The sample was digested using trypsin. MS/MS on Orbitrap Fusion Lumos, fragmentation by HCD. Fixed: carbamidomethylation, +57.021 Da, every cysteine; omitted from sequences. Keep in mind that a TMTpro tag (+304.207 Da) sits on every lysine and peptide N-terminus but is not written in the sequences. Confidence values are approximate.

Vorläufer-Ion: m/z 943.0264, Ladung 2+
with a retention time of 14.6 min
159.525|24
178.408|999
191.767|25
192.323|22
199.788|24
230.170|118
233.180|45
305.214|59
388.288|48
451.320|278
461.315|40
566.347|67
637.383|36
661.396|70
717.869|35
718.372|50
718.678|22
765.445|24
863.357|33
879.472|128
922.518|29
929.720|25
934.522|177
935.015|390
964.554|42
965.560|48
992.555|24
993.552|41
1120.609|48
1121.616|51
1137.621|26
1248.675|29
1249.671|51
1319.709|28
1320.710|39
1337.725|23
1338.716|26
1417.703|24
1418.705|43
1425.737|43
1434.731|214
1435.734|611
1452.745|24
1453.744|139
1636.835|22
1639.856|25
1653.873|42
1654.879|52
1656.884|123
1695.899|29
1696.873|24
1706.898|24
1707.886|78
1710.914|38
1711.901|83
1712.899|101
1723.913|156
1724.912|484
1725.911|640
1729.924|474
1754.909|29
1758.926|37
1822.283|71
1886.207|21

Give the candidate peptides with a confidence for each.
RAESMLQQADK
Posterior probability: 0.99
Other candidates: none

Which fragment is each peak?
451.320 -> y1 +K, 566.347 -> y2 +D, 637.383 -> y3 +A, 765.445 -> y4 +Q, 1137.621 -> y7 +MLQ, 461.315 -> b1 +R, 661.396 -> b3 +AE, 879.472 -> b5 +SM, 992.555 -> b6 +L, 1120.609 -> b7 +Q, 1248.675 -> b8 +Q, 1319.709 -> b9 +A, 1434.731 -> b10 +D, 717.869 -> b10²⁺, 1417.703 -> b10-NH3, 964.554 -> a6, 934.522 -> precursor-NH3²⁺, 305.214 -> tag ion, 718.372 -> b10²⁺+i, 935.015 -> precursor-NH3²⁺+i, 965.560 -> a6+i, 1121.616 -> b7+i, 1320.710 -> b9+i

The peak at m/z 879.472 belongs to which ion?
That peak, m/z 879.472, is b5: the first 5 residues (RAESM), charge 1+.